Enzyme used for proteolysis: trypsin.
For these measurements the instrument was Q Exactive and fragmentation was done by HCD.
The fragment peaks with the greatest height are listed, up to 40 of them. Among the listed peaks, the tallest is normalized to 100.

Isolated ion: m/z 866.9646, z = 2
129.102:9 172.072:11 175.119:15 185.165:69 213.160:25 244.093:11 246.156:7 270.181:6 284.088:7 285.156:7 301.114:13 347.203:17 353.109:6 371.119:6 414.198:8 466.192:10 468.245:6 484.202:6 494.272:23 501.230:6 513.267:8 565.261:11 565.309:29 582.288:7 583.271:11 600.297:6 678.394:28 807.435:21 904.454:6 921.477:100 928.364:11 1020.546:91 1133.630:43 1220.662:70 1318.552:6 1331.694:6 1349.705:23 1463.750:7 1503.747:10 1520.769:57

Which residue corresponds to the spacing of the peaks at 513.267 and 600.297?
A gap of 87.030 fits serine (S), residue mass 87.032.

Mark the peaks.
m/z 175.119: y1+ +R
m/z 246.156: y2+ +A
m/z 347.203: y3+ +T
m/z 494.272: y4+ +F
m/z 565.309: y5+ +A
m/z 678.394: y6+ +L
m/z 807.435: y7+ +E
m/z 921.477: y8+ +N
m/z 1020.546: y9+ +V
m/z 1133.630: y10+ +L
m/z 1220.662: y11+ +S
m/z 1349.705: y12+ +Q(+0.98)
m/z 1463.750: y13+ +N
m/z 1520.769: y14+ +G
m/z 213.160: b2+ +VI
m/z 270.181: b3+ +G
m/z 513.267: b5+ +NQ(+0.98)
m/z 600.297: b6+ +S
m/z 904.454: y8-NH3+
m/z 1331.694: y12-H2O+
m/z 1503.747: y14-NH3+
m/z 582.288: b6-H2O+
m/z 583.271: b6-NH3+
m/z 185.165: a2+
m/z 172.072: internal GN
m/z 244.093: internal NQ(+0.98)
m/z 285.156: internal IGN
m/z 301.114: internal GNQ(+0.98)
m/z 414.198: internal IGNQ(+0.98)

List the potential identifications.
#1 VIGNQ(+0.98)SLVNELAFTAR (90%)
#2 VIGN(+0.98)QSLVNELAFTAR (5%)
Same sequence; the site is what is uncertain.

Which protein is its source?
Delta(3,5)-Delta(2,4)-dienoyl-CoA isomerase, mitochondrial (ECH1, Q13011), residues 215 to 230.

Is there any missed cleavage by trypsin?
No missed sites.

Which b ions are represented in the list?
b2, b3, b5 and b6.

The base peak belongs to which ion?
The ion at m/z 921.477 is y8+, corresponding to the last 8 residues (NELAFTAR), charge 1+.